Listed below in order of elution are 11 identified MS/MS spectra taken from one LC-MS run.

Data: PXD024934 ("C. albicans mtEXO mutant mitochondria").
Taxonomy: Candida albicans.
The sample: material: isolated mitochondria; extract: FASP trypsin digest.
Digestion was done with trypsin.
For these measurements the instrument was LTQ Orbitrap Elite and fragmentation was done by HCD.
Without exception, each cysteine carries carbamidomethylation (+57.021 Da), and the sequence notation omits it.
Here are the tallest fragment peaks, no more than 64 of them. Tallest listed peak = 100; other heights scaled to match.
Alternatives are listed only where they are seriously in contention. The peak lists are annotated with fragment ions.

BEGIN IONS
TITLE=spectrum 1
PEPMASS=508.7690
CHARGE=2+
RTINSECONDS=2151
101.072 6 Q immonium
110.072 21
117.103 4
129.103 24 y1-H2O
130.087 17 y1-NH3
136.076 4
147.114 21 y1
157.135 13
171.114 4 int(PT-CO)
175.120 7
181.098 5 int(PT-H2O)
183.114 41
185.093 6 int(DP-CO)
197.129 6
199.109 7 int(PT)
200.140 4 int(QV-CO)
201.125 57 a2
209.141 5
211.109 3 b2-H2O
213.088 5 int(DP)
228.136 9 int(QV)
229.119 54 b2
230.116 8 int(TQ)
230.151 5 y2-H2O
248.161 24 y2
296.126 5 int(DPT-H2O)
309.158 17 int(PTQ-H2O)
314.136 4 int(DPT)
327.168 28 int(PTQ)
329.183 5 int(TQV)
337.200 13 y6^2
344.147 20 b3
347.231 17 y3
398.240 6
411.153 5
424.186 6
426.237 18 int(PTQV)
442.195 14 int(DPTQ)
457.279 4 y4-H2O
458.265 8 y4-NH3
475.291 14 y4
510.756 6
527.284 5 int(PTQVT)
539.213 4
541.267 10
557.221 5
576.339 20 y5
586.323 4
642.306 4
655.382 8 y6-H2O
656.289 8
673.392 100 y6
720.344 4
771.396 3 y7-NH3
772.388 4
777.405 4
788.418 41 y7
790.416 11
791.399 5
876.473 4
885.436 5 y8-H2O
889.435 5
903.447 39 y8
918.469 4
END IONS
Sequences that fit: {"LDDPTQVTK": "99%"}
PTMs: none
Elemental formula: C43H73N11O17
Backbone bonds with an ion: 8 of 8
Neutral mass: 1015.523 Da

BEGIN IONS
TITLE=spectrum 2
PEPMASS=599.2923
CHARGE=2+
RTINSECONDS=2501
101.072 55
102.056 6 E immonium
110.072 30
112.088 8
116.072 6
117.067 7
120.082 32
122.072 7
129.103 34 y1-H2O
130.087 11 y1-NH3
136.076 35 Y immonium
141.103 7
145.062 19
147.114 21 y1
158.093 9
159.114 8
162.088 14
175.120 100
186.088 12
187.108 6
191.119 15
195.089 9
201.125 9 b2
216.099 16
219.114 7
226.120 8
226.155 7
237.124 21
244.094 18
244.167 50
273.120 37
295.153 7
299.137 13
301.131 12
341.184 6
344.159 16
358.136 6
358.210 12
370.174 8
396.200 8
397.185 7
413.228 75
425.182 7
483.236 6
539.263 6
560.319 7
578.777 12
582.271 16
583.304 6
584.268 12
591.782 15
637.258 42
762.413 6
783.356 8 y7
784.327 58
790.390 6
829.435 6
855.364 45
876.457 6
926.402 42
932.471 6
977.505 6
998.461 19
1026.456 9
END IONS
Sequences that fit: {"LSDVSAEDAYK": "90%"}
PTMs: none
Elemental formula: C51H80N12O21
Backbone bonds with an ion: 3 of 10
Neutral mass: 1196.570 Da
Likely co-fragmented peptide: SGQAAFGNMCR, 2+, precursor 599.76. Ions: b2 145.062, y1 175.120, b3 273.120, b4 344.159, y5 637.258, y6 784.327, y7 855.364, y8 926.402

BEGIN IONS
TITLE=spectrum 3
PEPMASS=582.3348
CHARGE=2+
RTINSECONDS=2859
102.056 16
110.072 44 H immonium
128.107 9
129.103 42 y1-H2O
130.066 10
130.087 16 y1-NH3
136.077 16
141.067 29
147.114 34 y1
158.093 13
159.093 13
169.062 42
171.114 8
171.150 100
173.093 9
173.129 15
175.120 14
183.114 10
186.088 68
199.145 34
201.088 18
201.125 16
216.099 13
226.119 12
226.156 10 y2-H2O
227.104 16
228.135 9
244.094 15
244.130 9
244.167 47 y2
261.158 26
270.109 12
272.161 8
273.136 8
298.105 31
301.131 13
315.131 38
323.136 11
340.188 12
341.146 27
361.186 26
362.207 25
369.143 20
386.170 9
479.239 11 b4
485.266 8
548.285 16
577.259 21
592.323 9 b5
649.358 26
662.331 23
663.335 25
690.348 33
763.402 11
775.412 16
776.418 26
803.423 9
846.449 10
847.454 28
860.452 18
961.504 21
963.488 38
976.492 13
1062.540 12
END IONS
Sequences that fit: {"HNNLINTIPK": "90%"}
PTMs: none
Elemental formula: C51H86N16O15
Backbone bonds with an ion: 4 of 9
Neutral mass: 1162.655 Da
Likely co-fragmented peptide: ANEAINWTNK, 2+, precursor 580.79. Ions: b2 186.088, y2 261.158, b3 315.131, b4 386.170, y4 548.285, y6 775.412, y7 846.449

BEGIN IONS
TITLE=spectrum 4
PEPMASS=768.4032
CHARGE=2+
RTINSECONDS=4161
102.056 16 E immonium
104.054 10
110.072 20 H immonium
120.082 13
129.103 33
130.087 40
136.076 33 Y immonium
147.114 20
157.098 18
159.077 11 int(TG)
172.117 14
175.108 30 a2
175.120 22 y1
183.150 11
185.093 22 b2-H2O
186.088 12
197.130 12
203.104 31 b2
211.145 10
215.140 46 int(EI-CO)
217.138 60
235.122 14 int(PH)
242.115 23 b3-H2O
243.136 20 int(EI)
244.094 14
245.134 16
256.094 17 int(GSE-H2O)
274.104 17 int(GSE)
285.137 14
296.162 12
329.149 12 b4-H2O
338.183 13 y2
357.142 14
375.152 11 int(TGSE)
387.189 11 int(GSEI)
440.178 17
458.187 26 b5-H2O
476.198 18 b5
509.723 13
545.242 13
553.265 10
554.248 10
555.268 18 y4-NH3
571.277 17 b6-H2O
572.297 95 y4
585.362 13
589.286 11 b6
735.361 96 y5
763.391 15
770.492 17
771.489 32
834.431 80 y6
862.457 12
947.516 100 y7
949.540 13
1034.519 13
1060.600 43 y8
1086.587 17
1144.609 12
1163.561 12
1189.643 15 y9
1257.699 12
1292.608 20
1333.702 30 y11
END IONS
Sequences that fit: {"TTGSEILVYPHYR": "99%"}
PTMs: none
Elemental formula: C70H106N18O21
Backbone bonds with an ion: 9 of 12
Neutral mass: 1534.792 Da

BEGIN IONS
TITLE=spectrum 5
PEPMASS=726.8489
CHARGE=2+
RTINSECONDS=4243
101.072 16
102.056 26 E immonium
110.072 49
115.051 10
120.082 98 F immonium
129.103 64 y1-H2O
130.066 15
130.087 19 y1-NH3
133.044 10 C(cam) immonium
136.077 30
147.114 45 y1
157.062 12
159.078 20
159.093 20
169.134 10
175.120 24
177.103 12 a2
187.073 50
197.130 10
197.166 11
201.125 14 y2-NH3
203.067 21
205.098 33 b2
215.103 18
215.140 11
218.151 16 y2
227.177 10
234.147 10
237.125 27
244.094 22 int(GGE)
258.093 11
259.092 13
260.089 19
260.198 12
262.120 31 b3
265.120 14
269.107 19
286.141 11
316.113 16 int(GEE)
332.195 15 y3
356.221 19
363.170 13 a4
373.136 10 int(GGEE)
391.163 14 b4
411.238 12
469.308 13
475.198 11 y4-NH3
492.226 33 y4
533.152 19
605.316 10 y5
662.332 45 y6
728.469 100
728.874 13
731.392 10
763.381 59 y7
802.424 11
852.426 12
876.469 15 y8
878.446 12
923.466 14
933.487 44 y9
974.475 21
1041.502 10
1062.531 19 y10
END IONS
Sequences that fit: {"FGGEEGLTGLCNAK": "99%"}
PTMs: only the fixed ones
Elemental formula: C61H97N17O22S
Backbone bonds with an ion: 12 of 13
Neutral mass: 1451.683 Da

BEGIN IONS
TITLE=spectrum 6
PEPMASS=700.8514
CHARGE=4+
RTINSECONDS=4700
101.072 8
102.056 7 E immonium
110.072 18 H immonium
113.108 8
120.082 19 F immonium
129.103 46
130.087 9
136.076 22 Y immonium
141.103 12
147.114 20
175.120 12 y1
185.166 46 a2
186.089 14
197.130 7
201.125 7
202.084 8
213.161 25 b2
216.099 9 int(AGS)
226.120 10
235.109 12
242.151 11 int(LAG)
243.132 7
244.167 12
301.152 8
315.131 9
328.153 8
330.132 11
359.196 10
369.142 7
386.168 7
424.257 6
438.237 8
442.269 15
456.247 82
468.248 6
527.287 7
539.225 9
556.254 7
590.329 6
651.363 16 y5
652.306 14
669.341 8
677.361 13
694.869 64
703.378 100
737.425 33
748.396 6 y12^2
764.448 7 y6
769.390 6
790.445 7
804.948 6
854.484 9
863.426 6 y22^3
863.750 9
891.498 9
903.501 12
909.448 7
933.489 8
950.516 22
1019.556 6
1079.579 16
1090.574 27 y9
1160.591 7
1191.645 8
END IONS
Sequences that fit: {"VLAGSEHFSVYDYNKPNDIPEHLR": "90%"}
PTMs: none
Elemental formula: C126H186N34O39
Backbone bonds with an ion: 6 of 23
Neutral mass: 2799.376 Da

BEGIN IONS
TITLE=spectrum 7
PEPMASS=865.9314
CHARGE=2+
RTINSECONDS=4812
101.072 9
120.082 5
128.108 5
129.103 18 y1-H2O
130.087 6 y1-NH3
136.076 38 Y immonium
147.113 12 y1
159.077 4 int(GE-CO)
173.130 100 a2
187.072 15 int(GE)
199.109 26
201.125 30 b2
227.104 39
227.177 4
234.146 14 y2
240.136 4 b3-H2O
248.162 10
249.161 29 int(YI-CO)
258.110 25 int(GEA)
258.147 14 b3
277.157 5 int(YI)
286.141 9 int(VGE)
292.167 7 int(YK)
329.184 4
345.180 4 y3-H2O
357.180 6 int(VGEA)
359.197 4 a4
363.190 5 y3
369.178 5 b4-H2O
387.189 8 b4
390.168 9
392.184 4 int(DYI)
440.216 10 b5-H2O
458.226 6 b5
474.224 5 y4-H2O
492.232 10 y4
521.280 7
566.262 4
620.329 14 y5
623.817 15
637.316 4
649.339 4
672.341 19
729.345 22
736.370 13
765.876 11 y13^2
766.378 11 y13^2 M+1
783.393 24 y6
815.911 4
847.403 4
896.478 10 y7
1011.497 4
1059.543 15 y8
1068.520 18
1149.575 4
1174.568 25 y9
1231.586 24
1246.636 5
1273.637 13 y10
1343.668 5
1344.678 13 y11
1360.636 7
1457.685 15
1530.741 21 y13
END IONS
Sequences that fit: {"TVGEAVDYIYKEESK": "99%"}
PTMs: none
Elemental formula: C77H119N17O28
Backbone bonds with an ion: 13 of 14
Neutral mass: 1729.848 Da

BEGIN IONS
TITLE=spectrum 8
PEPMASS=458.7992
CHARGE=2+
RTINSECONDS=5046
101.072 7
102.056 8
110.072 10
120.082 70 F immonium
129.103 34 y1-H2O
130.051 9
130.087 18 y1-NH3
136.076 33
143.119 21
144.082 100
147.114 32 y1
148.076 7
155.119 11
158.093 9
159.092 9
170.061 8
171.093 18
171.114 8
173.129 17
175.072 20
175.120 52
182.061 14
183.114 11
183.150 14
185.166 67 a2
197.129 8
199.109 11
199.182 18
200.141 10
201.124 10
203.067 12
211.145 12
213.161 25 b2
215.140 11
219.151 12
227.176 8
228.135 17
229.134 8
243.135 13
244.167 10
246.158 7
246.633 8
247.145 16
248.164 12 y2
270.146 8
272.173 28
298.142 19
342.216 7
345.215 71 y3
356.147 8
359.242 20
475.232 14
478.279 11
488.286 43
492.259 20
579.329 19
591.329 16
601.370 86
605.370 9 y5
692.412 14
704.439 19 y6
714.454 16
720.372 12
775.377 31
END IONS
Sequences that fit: {"VIVFLPTK": "95%"}
PTMs: none
Elemental formula: C46H77N9O10
Backbone bonds with an ion: 5 of 7
Neutral mass: 915.584 Da
Likely co-fragmented peptide: DSILELAR, 2+, precursor 458.76. Ions: y1 175.120, b2 203.067, y2 246.158, y3 359.242, y4 488.286, y5 601.370, y6 714.454

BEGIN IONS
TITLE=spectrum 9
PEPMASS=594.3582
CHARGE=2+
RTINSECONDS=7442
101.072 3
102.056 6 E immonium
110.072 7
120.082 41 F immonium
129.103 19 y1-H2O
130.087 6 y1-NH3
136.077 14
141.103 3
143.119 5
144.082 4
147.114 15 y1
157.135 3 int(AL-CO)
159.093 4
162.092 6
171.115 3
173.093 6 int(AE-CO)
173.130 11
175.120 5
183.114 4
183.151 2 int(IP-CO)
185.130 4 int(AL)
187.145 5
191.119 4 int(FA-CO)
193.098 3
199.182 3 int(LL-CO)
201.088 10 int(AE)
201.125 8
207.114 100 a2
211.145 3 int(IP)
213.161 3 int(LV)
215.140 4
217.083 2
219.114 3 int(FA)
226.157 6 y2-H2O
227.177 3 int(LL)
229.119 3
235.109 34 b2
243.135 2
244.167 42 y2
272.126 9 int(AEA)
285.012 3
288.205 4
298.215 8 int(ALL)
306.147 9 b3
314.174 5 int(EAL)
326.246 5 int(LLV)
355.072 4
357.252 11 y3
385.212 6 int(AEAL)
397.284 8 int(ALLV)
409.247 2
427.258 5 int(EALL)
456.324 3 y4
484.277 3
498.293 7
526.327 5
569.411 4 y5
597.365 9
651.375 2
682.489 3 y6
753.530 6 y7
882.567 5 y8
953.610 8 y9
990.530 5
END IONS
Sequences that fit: {"SFAEALLVIPK": "99%"}
PTMs: none
Elemental formula: C57H94N12O15
Backbone bonds with an ion: 9 of 10
Neutral mass: 1186.702 Da

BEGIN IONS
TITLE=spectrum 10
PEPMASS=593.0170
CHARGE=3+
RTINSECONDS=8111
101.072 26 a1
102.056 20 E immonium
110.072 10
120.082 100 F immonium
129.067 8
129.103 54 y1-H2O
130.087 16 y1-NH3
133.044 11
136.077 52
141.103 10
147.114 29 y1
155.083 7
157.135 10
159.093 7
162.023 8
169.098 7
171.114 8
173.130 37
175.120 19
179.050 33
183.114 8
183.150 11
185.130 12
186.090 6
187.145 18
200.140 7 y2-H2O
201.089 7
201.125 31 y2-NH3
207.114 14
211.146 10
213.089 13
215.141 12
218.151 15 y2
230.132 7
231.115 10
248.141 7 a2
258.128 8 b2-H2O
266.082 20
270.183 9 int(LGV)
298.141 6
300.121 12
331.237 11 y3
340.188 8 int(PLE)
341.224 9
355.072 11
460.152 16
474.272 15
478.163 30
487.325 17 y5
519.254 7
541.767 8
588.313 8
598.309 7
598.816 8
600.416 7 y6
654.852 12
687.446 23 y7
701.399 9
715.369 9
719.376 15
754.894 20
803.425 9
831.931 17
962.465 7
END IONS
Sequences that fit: {"QFLKPLESFSLGVLAK": "90%"}
PTMs: none
Elemental formula: C85H137N19O22
Backbone bonds with an ion: 6 of 15
Neutral mass: 1776.029 Da

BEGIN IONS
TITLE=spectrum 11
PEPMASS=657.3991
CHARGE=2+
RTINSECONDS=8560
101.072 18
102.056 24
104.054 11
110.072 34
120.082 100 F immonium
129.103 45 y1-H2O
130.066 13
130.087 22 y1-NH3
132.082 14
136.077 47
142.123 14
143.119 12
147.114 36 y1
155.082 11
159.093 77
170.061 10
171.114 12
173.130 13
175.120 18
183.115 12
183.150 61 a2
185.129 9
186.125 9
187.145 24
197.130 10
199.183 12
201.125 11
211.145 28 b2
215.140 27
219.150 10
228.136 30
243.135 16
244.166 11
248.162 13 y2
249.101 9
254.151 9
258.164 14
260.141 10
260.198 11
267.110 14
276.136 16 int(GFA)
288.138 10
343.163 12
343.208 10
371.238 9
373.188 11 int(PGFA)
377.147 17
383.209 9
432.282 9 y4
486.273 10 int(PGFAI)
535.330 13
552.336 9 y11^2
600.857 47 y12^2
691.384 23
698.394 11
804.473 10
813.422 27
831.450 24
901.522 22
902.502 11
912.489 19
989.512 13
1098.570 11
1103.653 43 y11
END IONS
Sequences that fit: {"LPPGFAIVSALTK": "90%"}
PTMs: none
Elemental formula: C63H104N14O16
Backbone bonds with an ion: 5 of 12
Neutral mass: 1312.784 Da
Likely co-fragmented peptide: LTWVDYFQLK, 2+, precursor 656.85. Ions: b2 215.140, y2 260.198, y4 535.330, y5 698.394, y6 813.422, y7 912.489, y8 1098.570